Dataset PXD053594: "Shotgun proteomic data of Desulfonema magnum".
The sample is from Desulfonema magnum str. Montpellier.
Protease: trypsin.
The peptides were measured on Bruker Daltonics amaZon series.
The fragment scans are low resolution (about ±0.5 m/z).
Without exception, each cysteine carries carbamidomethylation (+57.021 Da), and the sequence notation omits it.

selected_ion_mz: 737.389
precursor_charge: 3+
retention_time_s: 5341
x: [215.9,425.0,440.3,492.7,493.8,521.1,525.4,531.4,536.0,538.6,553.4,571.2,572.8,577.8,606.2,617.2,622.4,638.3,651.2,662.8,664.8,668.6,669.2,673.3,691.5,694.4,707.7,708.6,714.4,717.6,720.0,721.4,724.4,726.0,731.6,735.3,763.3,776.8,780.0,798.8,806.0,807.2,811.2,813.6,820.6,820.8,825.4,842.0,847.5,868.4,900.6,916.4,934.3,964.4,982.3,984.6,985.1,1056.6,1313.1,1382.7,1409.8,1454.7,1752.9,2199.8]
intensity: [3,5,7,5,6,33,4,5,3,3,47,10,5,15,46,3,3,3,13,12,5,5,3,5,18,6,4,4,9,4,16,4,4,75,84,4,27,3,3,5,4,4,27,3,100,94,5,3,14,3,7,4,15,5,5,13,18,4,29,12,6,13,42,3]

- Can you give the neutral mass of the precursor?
  M = (m/z − 1.00728) × 3 = 2209.145 Da.

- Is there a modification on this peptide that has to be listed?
  No modifications to list.

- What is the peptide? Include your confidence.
  EITNINGSGIGLGHPIGSTGCR
Probability correct: 99%

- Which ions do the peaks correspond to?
  440.3,b_4-H2O
492.7,y_9++
521.1,y_10++
553.4,b_5-H2O
571.2,b_5
577.8,y_11++
606.2,y_12++
662.8,y_13++
673.3,b_14-H2O++
691.5,y_14++
694.4,y_21+++
714.4,a_7
724.4,b_7-H2O
726.0,y_15-H2O++
731.6,prec-H2O+++
735.3,y_15++
763.3,y_16++
820.6,y_17++
847.5,y_8
934.3,y_19++
984.6,y_9 or y_20++
1056.6,b_11
1752.9,y_18

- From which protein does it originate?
  Acetyl-CoA acetyltransferase (thlA2, A0A975BKY1), residues 517 to 538.

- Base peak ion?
  That's y_17++ at m/z 820.6, in other words the last 17 residues (NGSGIGLGHPIGSTGCR), charge 2+.

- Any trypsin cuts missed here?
  The peptide contains none.